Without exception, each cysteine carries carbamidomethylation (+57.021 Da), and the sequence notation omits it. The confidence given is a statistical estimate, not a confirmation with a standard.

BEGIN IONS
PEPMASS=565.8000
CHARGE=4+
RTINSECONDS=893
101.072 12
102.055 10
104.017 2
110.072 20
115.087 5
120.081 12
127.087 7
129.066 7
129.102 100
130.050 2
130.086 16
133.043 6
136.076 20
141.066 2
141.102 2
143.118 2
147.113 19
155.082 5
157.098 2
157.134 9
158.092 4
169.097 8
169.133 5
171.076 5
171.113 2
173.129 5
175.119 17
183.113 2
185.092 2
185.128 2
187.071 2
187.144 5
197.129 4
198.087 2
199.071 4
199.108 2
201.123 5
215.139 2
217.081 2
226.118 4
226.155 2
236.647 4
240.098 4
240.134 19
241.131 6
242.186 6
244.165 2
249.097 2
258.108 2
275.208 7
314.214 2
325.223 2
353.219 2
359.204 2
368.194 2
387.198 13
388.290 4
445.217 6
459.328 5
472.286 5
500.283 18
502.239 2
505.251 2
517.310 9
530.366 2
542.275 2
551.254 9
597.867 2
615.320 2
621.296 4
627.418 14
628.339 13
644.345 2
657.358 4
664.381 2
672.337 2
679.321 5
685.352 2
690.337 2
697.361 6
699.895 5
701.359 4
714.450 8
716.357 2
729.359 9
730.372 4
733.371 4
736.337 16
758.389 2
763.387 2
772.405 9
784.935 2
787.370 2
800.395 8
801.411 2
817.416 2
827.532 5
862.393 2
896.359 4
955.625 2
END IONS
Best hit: TRELQSM(+15.99)ADQEKISPAALKK
Probability: 90%
Close rivals: nothing close
Intensity explained: 46%; Backbone bonds with an ion: 14 of 19; Protein match: Pyrroline-5-carboxylate reductase 2 (PYCR2, Q96C36); Location: 265-284; Neutral mass: 2259.171 Da; Residues whose order the peaks leave open: T1-E3, S6-M7, D9-E11
Fragment matches: 101.07 imm(Q) | 102.06 imm(E) | 129.10 y1-18 | 130.09 y1-17 | 147.11 y1 | 240.13 int. PAA | 241.13 b2-17 | 275.21 y2 | 314.21 y6^2 | 353.22 int. PAAL | 359.20 a3 | 387.20 b3 | 388.29 y3 | 459.33 y4 | 472.29 a4 | 500.28 b4 | 530.37 y5 | 597.87 y11-18^2 | 627.42 y6 | 628.34 b5 | 664.38 y12^2 | 697.36 b6-18 | 699.90 y13^2 | 714.45 y7 | 827.53 y8 | 955.63 y9

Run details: Sample species: Homo sapiens. Sample details: material: fibroblast cells; treatment: interleukin 1-beta; extract: nuclear protein fraction; method: data-dependent LC-MS/MS, Q Exactive, label-free. The peptides result from digestion with trypsin. Ion dissociation was performed by HCD.